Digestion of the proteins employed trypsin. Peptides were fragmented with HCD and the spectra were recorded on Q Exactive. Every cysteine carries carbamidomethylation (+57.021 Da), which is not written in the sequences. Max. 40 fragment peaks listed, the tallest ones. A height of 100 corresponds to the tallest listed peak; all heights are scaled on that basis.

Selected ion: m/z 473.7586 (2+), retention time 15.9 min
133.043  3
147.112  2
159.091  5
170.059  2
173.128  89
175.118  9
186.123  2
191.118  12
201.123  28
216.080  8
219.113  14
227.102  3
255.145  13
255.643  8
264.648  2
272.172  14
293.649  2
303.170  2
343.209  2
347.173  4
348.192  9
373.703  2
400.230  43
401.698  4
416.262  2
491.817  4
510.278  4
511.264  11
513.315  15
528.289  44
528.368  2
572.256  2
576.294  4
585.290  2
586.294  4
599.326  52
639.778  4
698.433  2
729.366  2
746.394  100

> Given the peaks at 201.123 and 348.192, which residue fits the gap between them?
The difference is 147.069, which corresponds to phenylalanine (F), residue mass 147.068.

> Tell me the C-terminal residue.
R, that is, arginine.

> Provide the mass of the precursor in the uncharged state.
945.503 Da, calculated as (m/z − 1.00728) × 2.

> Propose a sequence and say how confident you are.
{"SIFAQGAPR": "secure, 99%"}

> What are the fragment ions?
175.118 y1, 272.172 y2, 343.209 y3, 400.230 y4, 528.289 y5, 264.648 y5++, 599.326 y6, 746.394 y7, 373.703 y7++, 201.123 b2, 348.192 b3, 255.145 y2-NH3, 511.264 y5-NH3, 729.366 y7-NH3, 586.294 b6-H2O, 173.128 a2, 191.118 internal FA-CO, 219.113 internal FA, 347.173 internal FAQ

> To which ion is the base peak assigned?
The ion at m/z 746.394 is y7, corresponding to the last 7 residues (FAQGAPR), charge 1+.

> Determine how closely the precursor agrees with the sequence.
By calculation the m/z is 473.7589, which means an error of -0.6 ppm.

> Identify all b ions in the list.
b2 and b3.

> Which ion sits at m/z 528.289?
That's y5 at m/z 528.289, in other words the last 5 residues (QGAPR), charge 1+.